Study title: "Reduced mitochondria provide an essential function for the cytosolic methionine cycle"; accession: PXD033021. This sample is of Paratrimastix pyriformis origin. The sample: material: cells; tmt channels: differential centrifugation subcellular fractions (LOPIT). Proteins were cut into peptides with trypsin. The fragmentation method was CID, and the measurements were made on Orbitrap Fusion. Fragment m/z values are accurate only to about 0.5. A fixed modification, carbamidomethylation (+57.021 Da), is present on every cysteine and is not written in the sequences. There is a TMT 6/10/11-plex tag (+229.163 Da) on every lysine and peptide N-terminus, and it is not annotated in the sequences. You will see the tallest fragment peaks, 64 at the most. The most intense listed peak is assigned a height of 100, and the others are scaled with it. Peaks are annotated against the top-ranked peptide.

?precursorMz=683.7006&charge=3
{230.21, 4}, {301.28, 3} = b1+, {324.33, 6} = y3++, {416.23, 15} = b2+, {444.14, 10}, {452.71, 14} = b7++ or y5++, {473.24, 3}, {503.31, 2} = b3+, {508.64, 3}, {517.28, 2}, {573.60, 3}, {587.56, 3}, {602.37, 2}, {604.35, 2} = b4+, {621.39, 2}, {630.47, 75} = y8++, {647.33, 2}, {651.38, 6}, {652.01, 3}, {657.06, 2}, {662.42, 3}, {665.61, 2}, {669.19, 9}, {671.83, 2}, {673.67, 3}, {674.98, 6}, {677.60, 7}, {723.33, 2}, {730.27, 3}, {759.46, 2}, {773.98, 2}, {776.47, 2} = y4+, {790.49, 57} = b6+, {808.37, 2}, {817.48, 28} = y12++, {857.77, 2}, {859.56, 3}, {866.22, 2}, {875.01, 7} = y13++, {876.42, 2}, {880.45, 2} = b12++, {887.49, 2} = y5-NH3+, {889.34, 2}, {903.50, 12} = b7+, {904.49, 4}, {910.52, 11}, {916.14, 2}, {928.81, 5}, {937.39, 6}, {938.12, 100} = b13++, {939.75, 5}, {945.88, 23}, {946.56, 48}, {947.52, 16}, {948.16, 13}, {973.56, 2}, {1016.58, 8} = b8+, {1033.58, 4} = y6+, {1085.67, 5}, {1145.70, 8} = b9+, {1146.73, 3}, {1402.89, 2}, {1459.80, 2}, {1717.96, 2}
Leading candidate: ADSTADLIEQEKDR, 0.99
Mods: only the fixed ones
Mass error: +0.4 ppm
Cleavage: one end was not made by the enzyme
Residues whose order the peaks leave open: A5-D6